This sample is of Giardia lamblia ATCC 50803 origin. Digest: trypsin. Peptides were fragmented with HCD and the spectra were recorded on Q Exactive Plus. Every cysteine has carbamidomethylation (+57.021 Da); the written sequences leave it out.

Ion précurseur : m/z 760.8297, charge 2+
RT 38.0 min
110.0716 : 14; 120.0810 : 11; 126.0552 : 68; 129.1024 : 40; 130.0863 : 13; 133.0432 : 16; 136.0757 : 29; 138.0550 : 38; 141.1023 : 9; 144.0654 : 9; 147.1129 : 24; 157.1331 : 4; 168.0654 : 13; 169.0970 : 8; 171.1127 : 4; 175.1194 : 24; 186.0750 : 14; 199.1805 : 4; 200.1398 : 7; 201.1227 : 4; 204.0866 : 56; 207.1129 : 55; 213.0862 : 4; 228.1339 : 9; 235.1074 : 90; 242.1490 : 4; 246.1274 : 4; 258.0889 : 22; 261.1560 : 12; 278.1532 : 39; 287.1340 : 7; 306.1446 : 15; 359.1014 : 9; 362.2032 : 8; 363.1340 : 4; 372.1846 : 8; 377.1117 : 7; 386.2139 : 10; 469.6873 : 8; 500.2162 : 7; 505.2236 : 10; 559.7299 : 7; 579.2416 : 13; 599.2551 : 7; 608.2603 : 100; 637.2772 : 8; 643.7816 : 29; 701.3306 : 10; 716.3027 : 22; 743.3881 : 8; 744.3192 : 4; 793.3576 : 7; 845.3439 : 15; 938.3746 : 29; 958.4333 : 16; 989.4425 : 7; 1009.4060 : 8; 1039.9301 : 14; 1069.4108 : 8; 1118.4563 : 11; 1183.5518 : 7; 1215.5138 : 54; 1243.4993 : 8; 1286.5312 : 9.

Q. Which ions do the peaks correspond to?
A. {"608.2603": "y10(2+)", "235.1074": "b2", "207.1129": "a2", "1215.5138": "y10", "129.1024": "y1-H2O", "278.1532": "y2", "136.0757": "immonium Y", "643.7816": "y11(2+)", "147.1129": "y1", "258.0889": "internal PC", "716.3027": "y6", "958.4333": "y8", "133.0432": "immonium C(cam)", "306.1446": "b3", "845.3439": "y7", "110.0716": "immonium H", "579.2416": "y5", "130.0863": "y1-NH3", "1118.4563": "y9", "141.1023": "internal AP-CO", "169.0970": "internal AP", "1243.4993": "b11", "637.2772": "internal PCIEH", "559.7299": "y9(2+)", "500.2162": "b9(2+)", "599.2551": "y10-H2O(2+)"}

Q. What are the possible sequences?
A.
1) AYAPCIEHGEDMK (99%)

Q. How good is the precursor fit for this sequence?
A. Theory gives m/z 760.8291; the error is then +0.9 ppm.

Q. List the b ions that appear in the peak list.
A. b2, b3, b9 and b11.

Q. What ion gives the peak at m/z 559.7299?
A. That peak, m/z 559.7299, is y9(2+): the last 9 residues (CIEHGEDMK), charge 2+.